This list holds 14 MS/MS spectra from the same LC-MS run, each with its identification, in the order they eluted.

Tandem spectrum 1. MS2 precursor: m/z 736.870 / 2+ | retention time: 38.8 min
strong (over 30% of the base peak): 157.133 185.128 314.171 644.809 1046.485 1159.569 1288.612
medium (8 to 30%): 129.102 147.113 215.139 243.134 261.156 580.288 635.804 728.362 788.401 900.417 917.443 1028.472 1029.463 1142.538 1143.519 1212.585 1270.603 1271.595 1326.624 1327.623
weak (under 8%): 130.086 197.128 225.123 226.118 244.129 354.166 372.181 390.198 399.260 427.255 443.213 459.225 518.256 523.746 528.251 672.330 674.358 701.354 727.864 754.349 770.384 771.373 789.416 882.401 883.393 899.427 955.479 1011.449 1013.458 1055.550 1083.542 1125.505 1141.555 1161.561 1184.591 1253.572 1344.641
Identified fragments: {"y1 +K": 147.113, "y2 +N": 261.156, "y3 +E": 390.198, "y4 +Q": 518.256, "y5 +R": 674.358, "y6 +N": 788.401, "y7 +E": 917.443, "y7^2": 459.225, "y8 +E": 1046.485, "y8^2": 523.746, "y9 +L": 1159.569, "y9^2": 580.288, "y10 +E": 1288.612, "y10^2": 644.809, "y11^2 +I": 701.354, "b2 +AI": 185.128, "b3 +E": 314.171, "b4 +L": 427.255, "b8": 955.479, "b9 +Q": 1083.542, "b10 +E": 1212.585, "b11 +N": 1326.624, "y1-H2O": 129.102, "y1-NH3": 130.086, "y2-NH3": 244.129, "y6-H2O": 770.384, "y6-NH3": 771.373, "y7-H2O": 899.427, "y7-NH3": 900.417, "y8-H2O": 1028.472, "y8-NH3": 1029.463, "y9-H2O": 1141.555, "y9-NH3": 1142.538, "y10-H2O": 1270.603, "y10-NH3": 1271.595, "y10-H2O^2": 635.804, "a2": 157.133, "a4": 399.260, "a9": 1055.550, "a10": 1184.591, "precursor-H2O^2": 727.864, "precursor-NH3^2": 728.362, "internal-IE-CO": 215.139, "internal-IE-H2O": 225.123, "internal-IE": 243.134, "internal-ENRQ": 528.251, "b11 13C": 1327.623}
Proposed peptide: AIELEENRQENK
How sure: confident
Calculated monoisotopic mass: 1471.7267 Da
Bonds covered: 11 of 11
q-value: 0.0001

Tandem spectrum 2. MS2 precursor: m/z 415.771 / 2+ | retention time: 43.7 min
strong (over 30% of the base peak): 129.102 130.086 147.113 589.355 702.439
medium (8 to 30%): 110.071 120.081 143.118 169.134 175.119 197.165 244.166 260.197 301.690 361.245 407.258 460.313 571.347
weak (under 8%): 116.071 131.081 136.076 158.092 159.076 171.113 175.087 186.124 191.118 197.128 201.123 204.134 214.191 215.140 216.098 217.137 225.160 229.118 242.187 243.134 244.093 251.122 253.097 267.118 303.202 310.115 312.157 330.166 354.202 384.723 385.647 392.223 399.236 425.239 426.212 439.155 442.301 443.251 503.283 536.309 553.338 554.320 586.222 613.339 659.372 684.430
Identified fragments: {"y1 +K": 147.113, "y2 +L": 260.197, "y3 +T": 361.245, "y4 +V": 460.313, "y5 +E": 589.355, "y6 +I": 702.439, "b2 +KI": 242.187, "b5 +EVT": 571.347, "b6 +L": 684.430, "y1-H2O": 129.102, "y1-NH3": 130.086, "y4-H2O": 442.301, "b2-NH3": 225.160, "b3-NH3": 354.202, "b5-H2O": 553.338, "b5-NH3": 554.320, "a2": 214.191, "precursor-NH3^2": 407.258, "internal-EVT-H2O": 312.157, "internal-EVT": 330.166, "internal-IEVT": 443.251}
Proposed peptide: KIEVTLK
How sure: confident
Calculated monoisotopic mass: 829.5273 Da
Bonds covered: 6 of 6
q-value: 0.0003

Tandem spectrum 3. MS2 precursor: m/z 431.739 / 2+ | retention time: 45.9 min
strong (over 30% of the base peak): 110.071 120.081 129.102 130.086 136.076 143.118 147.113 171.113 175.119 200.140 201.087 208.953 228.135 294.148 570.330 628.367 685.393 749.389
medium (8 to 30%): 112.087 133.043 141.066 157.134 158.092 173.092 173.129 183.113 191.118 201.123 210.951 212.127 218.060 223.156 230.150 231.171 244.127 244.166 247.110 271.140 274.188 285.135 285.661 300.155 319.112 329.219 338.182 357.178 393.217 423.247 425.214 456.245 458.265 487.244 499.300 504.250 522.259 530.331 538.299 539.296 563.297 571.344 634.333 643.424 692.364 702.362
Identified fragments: {"y1 +K": 147.113, "y2 +M(+15.99)": 294.148, "y3 +V": 393.217, "y4 +E": 522.259, "y6 +GL": 692.364, "y7 +G": 749.389, "b2 +LG": 171.113, "b3 +G": 228.135, "y1-H2O": 129.102, "y1-NH3": 130.086, "y2-CH4SO": 230.150, "y3-CH4SO": 329.219, "y4-CH4SO": 458.265, "y4-H2O": 504.250, "y5-CH4SO": 571.344, "y6-CH4SO": 628.367, "y7-CH4SO": 685.393, "a2": 143.118, "a3": 200.140, "internal-GLE": 300.155, "internal-GGLE": 357.178}
Proposed peptide: LGGLEVM(+15.99)K
How sure: confident
Calculated monoisotopic mass: 861.4630 Da
Bonds covered: 7 of 7
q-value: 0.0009

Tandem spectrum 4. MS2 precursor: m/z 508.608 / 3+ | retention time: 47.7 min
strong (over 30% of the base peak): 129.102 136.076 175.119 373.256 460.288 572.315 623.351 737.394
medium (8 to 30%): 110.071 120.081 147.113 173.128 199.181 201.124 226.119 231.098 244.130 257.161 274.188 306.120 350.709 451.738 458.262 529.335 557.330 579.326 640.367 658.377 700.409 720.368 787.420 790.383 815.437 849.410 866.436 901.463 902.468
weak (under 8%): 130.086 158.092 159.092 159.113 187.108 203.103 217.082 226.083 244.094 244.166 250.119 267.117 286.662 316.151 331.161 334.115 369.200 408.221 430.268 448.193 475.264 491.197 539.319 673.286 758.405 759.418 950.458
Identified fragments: {"y1 +R": 175.119, "y2 +V": 274.188, "y3 +V": 373.256, "y4 +S": 460.288, "y5 +Y": 623.351, "y6 +N": 737.394, "y6^2": 369.200, "y7 +E": 866.436, "b4": 458.262, "b5 +V": 557.330, "b6 +T": 658.377, "b7 +E": 787.420, "b8 +N": 901.463, "y1-NH3": 158.092, "y2-NH3": 257.161, "y6-NH3": 720.368, "y7-NH3": 849.410, "y8-NH3": 950.458, "b5-H2O": 539.319, "b6-H2O": 640.367, "a4": 430.268, "a5": 529.335, "internal-SV-CO": 159.113, "internal-IS-CO": 173.128, "internal-SV": 187.108, "internal-IS": 201.124, "internal-TE-CO": 203.103, "internal-SE": 217.082, "internal-EN-H2O": 226.083, "internal-TE": 231.098, "internal-EN": 244.094, "internal-SEV": 316.151, "imm(Y)": 136.076}
Proposed peptide: KISEVTENYSVVR
How sure: confident
Calculated monoisotopic mass: 1522.7991 Da
Bonds covered: 9 of 12
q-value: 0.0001

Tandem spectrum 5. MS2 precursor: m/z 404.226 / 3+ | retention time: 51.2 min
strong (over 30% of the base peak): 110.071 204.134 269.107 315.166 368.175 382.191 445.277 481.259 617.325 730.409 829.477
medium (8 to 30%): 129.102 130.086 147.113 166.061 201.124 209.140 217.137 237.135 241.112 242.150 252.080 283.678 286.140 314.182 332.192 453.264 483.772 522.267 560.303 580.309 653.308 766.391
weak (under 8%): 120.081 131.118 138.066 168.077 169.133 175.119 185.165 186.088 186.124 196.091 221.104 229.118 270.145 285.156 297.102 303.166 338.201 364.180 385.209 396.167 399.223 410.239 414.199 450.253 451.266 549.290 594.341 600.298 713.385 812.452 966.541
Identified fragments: {"y1 +K": 147.113, "y2 +G": 204.134, "y3 +Q": 332.192, "y4 +L": 445.277, "y5 +D": 560.303, "y6 +G": 617.325, "y7 +I": 730.409, "y8 +V": 829.477, "y9 +H": 966.541, "y9^2": 483.772, "y10^2 +M": 549.290, "b3 +IMH": 382.191, "b4 +V": 481.259, "b5 +I": 594.341, "b7 +GD": 766.391, "y1-H2O": 129.102, "y1-NH3": 130.086, "y2-H2O": 186.124, "y3-H2O": 314.182, "y3-NH3": 315.166, "y6-NH3": 600.298, "y7-NH3": 713.385, "y8-NH3": 812.452, "b3-H2O": 364.180, "a2": 217.137, "a4": 453.264, "internal-QG": 186.088, "internal-DL-CO": 201.124, "internal-HV-CO": 209.140, "internal-DL": 229.118, "internal-HV": 237.135, "internal-MH-CO": 241.112, "internal-LQ": 242.150, "internal-MH": 269.107, "internal-IGD": 286.140, "internal-MHV": 368.175, "internal-VIGD": 385.209, "internal-IGDL": 399.223, "internal-GDLQ": 414.199, "imm(H)": 110.071}
Proposed peptide: IMHVIGDLQGK
How sure: confident
Calculated monoisotopic mass: 1209.6540 Da
Bonds covered: 10 of 10
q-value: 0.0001

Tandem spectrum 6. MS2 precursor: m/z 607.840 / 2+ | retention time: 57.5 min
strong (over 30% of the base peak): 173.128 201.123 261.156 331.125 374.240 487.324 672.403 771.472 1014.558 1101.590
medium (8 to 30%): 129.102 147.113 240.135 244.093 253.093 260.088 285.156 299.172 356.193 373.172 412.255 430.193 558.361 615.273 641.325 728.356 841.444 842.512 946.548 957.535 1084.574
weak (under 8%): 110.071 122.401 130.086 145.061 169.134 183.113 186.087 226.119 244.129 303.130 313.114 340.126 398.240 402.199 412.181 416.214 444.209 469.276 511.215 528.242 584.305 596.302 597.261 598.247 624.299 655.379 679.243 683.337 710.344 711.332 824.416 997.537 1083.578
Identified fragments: {"y1 +K": 147.113, "y2 +N": 261.156, "y3 +L": 374.240, "y4 +L": 487.324, "y5 +A": 558.361, "y6 +N": 672.403, "y7 +V": 771.472, "y8 +A": 842.512, "y9 +D": 957.535, "y10 +G": 1014.558, "y11 +S": 1101.590, "b2 +IS": 201.123, "b4 +GD": 373.172, "b5 +A": 444.209, "b8 +VNA": 728.356, "b9 +L": 841.444, "y1-H2O": 129.102, "y1-NH3": 130.086, "y2-NH3": 244.129, "y6-NH3": 655.379, "y10-NH3": 997.537, "y11-H2O": 1083.578, "b2-H2O": 183.113, "b3-H2O": 240.135, "b8-H2O": 710.344, "b8-NH3": 711.332, "b9-NH3": 824.416, "a2": 173.128, "a5": 416.214, "internal-SG": 145.061, "internal-NA": 186.087, "internal-GDA": 244.093, "internal-SGD": 260.088, "internal-AVN": 285.156, "internal-NAL": 299.172, "internal-SGDA": 331.125, "internal-AVNA": 356.193, "internal-VNAL": 398.240, "internal-NALL": 412.255, "y11-H2O 13C": 1084.574}
Proposed peptide: ISGDAVNALLNK
How sure: confident
Calculated monoisotopic mass: 1213.6667 Da
Bonds covered: 11 of 11
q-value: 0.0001

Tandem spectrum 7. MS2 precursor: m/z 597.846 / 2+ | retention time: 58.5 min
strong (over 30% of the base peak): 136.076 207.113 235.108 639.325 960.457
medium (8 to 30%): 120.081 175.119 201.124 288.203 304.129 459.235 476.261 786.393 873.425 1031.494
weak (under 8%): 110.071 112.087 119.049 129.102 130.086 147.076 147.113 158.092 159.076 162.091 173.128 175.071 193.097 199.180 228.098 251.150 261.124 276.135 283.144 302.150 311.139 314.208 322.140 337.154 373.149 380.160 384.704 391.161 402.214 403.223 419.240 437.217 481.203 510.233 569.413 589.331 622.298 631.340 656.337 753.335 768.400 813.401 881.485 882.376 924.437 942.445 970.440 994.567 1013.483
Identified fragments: {"y1 +R": 175.119, "y2 +L": 288.203, "y5 +LDD": 631.340, "y6 +H": 768.400, "y6^2": 384.704, "y7 +L": 881.485, "y8 +I": 994.567, "b2 +TV": 201.124, "b3 +I": 314.208, "y1-NH3": 158.092, "a2": 173.128, "precursor-NH3^2": 589.331, "imm(H)": 110.071, "imm(R-NH3)": 112.087}
Proposed peptide: TVILHLDDLR
How sure: fairly confident
Calculated monoisotopic mass: 1193.6768 Da
Bonds covered: 6 of 9
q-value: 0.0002
Looks chimeric with: YASSFYGPFR (2+, m/z 597.78): b2 235.108, b3 322.140, y3 419.240, y4 476.261, y5 639.325, y6 786.393, y7 873.425, y8 960.457, y9 1031.494

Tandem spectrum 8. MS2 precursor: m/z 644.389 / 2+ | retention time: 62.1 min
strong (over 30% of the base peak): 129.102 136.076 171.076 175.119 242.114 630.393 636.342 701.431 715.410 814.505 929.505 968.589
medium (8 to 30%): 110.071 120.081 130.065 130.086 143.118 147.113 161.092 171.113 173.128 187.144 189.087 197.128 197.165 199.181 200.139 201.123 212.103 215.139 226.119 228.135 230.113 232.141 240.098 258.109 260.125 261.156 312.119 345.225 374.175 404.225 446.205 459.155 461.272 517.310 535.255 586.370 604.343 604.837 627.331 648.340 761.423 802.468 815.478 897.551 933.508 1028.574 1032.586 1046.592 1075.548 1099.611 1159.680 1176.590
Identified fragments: {"y1 +K": 147.113, "y2 +N": 261.156, "y4 +SL": 461.272, "y7 +ELV": 802.468, "y8 +M": 933.508, "y9 +L": 1046.592, "y10 +L": 1159.680, "y1-H2O": 129.102, "y1-NH3": 130.086, "y9-H2O": 1028.574}
Proposed peptide: KLLMELVSLNK
How sure: fairly confident
Calculated monoisotopic mass: 1286.7632 Da
Bonds covered: 7 of 10
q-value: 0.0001
Looks chimeric with: TSAVDVEQILGR (2+, m/z 644.35): y1 175.119, b2 189.087, y2 232.141, b3 260.125, y3 345.225, y5 586.370, y6 715.410, y8 929.505, y10 1099.611

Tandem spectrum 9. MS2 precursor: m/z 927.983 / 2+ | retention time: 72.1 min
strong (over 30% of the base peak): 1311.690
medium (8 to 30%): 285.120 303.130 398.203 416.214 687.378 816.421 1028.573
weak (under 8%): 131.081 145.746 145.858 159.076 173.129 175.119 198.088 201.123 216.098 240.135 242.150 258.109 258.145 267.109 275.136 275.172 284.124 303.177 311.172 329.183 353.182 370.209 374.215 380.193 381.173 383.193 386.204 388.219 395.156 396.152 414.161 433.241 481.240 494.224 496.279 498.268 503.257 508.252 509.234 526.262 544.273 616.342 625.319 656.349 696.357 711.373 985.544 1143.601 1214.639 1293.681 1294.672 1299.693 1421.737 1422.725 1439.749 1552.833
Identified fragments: {"y1 +R": 175.119, "y2 +Q": 303.177, "y3 +A": 374.215, "y4 +E": 503.257, "y5 +L": 616.342, "y6 +A": 687.378, "y7 +E": 816.421, "y9 +VL": 1028.573, "y10 +D": 1143.601, "y11 +A": 1214.639, "y12 +P": 1311.690, "y12^2": 656.349, "y13 +Q": 1439.749, "y14 +L": 1552.833, "b2 +SA": 159.076, "b3 +G": 216.098, "b4 +S": 303.130, "b5 +L": 416.214, "b6 +Q": 544.273, "y12-H2O": 1293.681, "y12-NH3": 1294.672, "y13-H2O": 1421.737, "y13-NH3": 1422.725, "y13-H2O^2": 711.373, "b3-H2O": 198.088, "b4-H2O": 285.120, "b5-H2O": 398.203, "b6-H2O": 526.262, "a2": 131.081, "a4": 275.136, "a5": 388.219, "internal-SL-CO": 173.129, "internal-SL": 201.123, "internal-GSL-H2O": 240.135, "internal-LQ": 242.150, "internal-GSL": 258.145, "internal-PAD": 284.124, "internal-SLQ-H2O": 311.172, "internal-SLQ": 329.183, "internal-PADV": 383.193, "internal-GSLQ": 386.204, "internal-PADVL": 496.279, "internal-PADVLE": 625.319}
Proposed peptide: SAGSLQPADVLEALEAQR
How sure: confident
Calculated monoisotopic mass: 1853.9483 Da
Bonds covered: 15 of 17
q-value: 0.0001

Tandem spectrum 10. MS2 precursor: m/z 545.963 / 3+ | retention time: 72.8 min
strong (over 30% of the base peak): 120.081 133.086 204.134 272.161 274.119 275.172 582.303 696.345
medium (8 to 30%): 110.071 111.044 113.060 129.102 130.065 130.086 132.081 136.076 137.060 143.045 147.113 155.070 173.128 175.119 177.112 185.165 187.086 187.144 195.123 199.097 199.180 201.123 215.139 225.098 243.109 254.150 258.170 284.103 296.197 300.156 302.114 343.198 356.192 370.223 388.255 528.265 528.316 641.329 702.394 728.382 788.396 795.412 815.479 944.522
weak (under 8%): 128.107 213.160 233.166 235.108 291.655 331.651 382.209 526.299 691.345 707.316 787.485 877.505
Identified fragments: {"y1 +R": 175.119, "y4 +PYF": 582.303, "y4^2": 291.655, "y5 +N": 696.345, "y6 +V": 795.412, "b2 +VT": 201.123, "b7": 728.382, "b3-H2O": 296.197, "a2": 173.128, "internal-IAD": 300.156, "imm(F)": 120.081, "imm(Y)": 136.076}
Proposed peptide: VTIADLDIVNPYFR
How sure: fairly confident
Calculated monoisotopic mass: 1634.8668 Da
Bonds covered: 6 of 13
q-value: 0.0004

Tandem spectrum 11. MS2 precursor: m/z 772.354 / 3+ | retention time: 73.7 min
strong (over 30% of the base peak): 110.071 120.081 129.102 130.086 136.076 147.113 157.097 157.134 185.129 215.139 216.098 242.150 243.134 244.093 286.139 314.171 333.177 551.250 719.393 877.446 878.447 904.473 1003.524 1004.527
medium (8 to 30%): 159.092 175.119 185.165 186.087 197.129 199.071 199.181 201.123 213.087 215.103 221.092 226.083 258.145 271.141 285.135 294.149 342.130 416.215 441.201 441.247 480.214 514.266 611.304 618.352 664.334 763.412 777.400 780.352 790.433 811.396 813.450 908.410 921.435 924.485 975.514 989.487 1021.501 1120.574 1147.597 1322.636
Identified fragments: {"y1 +K": 147.113, "y3 +FF": 441.247, "y10": 1322.636, "y13^2 +EGI": 811.396, "y15^2 +GY": 921.435, "b2 +NE": 244.093, "y1-H2O": 129.102, "y1-NH3": 130.086, "b2-H2O": 226.083, "a2": 216.098, "internal-GIS": 258.145, "imm(H)": 110.071, "imm(F)": 120.081, "imm(Y)": 136.076}
Proposed peptide: NETEGYEGISHFIEHMFFK
How sure: fairly confident
Calculated monoisotopic mass: 2314.0365 Da
Bonds covered: 6 of 18
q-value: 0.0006

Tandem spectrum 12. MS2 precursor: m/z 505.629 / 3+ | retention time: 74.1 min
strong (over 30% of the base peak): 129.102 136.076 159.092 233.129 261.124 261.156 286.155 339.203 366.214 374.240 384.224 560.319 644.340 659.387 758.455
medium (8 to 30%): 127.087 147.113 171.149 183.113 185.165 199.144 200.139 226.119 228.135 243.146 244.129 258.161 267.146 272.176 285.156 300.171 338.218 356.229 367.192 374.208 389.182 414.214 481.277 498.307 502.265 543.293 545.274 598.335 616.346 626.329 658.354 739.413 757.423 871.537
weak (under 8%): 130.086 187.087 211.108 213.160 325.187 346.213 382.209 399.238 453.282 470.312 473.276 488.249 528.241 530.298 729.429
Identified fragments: {"y1 +K": 147.113, "y2 +N": 261.156, "y3 +L": 374.240, "y4 +W": 560.319, "y5 +V": 659.387, "y6 +V": 758.455, "y7 +I": 871.537, "b2 +QV": 228.135, "b3 +G": 285.156, "b4 +V": 384.224, "b5 +P": 481.277, "b6 +Y": 644.340, "b7 +I": 757.423, "y1-H2O": 129.102, "y1-NH3": 130.086, "y2-H2O": 243.146, "y2-NH3": 244.129, "y3-H2O": 356.229, "y4-NH3": 543.293, "b2-NH3": 211.108, "b3-H2O": 267.146, "b4-H2O": 366.214, "b6-H2O": 626.329, "b7-H2O": 739.413, "a2": 200.139, "a5": 453.282, "a6": 616.346, "a7": 729.429, "internal-VV-CO": 171.149, "internal-IV-CO": 185.165, "internal-VV": 199.144, "internal-IV": 213.160, "internal-PY-CO": 233.129, "internal-VW-CO": 258.161, "internal-PY": 261.124, "internal-WL-CO": 272.176, "internal-VW": 286.155, "internal-WL": 300.171, "internal-PYI": 374.208, "internal-VWL": 399.238, "internal-WLN": 414.214, "internal-VPYI": 473.276, "internal-IVVW": 498.307, "imm(Y)": 136.076, "imm(W)": 159.092}
Proposed peptide: QVGVPYIVVWLNK
How sure: confident
Calculated monoisotopic mass: 1513.8657 Da
Bonds covered: 11 of 12
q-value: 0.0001

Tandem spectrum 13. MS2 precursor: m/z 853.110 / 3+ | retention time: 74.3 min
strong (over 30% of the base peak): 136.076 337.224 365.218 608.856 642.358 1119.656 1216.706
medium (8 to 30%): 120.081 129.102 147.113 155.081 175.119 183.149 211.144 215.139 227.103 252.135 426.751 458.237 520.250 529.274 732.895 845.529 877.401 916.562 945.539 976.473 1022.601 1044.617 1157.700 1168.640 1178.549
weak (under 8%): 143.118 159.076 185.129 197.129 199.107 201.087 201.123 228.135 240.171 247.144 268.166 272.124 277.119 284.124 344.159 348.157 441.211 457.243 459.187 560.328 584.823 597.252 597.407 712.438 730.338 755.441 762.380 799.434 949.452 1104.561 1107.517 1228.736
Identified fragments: {"y1 +R": 175.119, "y4 +PGE": 458.237, "y5 +A": 529.274, "y6 +L": 642.358, "y7 +I": 755.441, "y8^2 +P": 426.751, "y10 +GI": 1022.601, "y11 +P": 1119.656, "y11^2": 560.328, "y12 +P": 1216.706, "y12^2": 608.856, "b2 +SA": 159.076, "b4 +GQ": 344.159, "b5 +I": 457.243, "b8 +SGE": 730.338, "b9 +F": 877.401, "b10 +V": 976.473, "b11 +M": 1107.517, "b12 +A": 1178.549, "y4-NH3": 441.211, "internal-PG": 155.081, "internal-IP-CO": 183.149, "internal-LA": 185.129, "internal-IS": 201.123, "internal-IP": 211.144, "internal-FV": 247.144, "internal-PPG": 252.135, "internal-PGI": 268.166, "internal-EF": 277.119, "internal-PGE": 284.124, "internal-PPGI": 365.218, "imm(F)": 120.081, "imm(Y)": 136.076}
Proposed peptide: SAGQISGEFVMAYPPGIPILAPGER
How sure: confident
Calculated monoisotopic mass: 2556.3046 Da
Bonds covered: 17 of 24
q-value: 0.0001

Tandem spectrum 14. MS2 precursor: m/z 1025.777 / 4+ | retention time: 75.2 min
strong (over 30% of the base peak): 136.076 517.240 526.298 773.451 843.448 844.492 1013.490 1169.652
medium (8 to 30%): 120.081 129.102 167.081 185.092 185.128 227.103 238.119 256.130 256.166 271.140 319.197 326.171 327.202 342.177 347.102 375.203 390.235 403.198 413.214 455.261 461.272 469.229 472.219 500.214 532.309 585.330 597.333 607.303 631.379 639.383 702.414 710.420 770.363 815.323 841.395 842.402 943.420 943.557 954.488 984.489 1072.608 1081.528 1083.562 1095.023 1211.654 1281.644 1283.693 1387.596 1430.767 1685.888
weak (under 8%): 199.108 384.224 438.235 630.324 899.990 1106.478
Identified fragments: {"y3 +TAK": 319.197, "y4 +A": 390.235, "y5 +A": 461.272, "y6 +A": 532.309, "y7 +V": 631.379, "y8 +A": 702.414, "y9 +A": 773.451, "y10 +A": 844.492, "y11 +V": 943.557, "y12 +E": 1072.608, "y13 +P": 1169.652, "y13^2": 585.330, "y14 +N": 1283.693, "y15 +F": 1430.767, "y18 +PSA": 1685.888, "y18^2": 843.448, "y19^2 +I": 899.990, "b2 +IA": 185.128, "b3 +A": 256.166, "b4 +A": 327.202, "b5 +Q": 455.261, "b6 +A": 526.298, "b7 +I": 639.383, "b8 +A": 710.420, "b10 +NC(+57.02)": 984.489, "b11 +V": 1083.562, "b12 +K": 1211.654, "b19^2": 1013.490, "b20^2 +Y": 1095.023, "y1-H2O": 129.102, "b5-NH3": 438.235, "b12-H2O^2": 597.333, "internal-PS-H2O": 167.081, "internal-PS": 185.092, "internal-PE-CO": 199.108, "internal-PE": 227.103, "internal-PSA-H2O": 238.119, "internal-PSA": 256.130, "internal-AAQ": 271.140, "internal-PEV": 326.171, "internal-AAAQ": 342.177, "internal-C(+57.02)AD": 347.102, "internal-AQAI": 384.224, "internal-PSAF": 403.198, "internal-PEEL": 469.229, "internal-PSAFN": 517.240, "imm(F)": 120.081, "imm(Y)": 136.076}
Proposed peptide: IAAAQAIANC(+57.02)VKPEELC(+57.02)ADYIIPSAFNPEVAAAVAAATAK
How sure: confident
Calculated monoisotopic mass: 4099.0758 Da
Bonds covered: 27 of 39
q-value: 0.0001

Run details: Organism(s): Dehalobacter restrictus. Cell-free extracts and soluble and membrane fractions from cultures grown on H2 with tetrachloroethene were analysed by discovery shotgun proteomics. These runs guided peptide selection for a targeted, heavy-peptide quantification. Protease: trypsin. Instrument used: Orbitrap Exploris 480. Fragmentation used: HCD.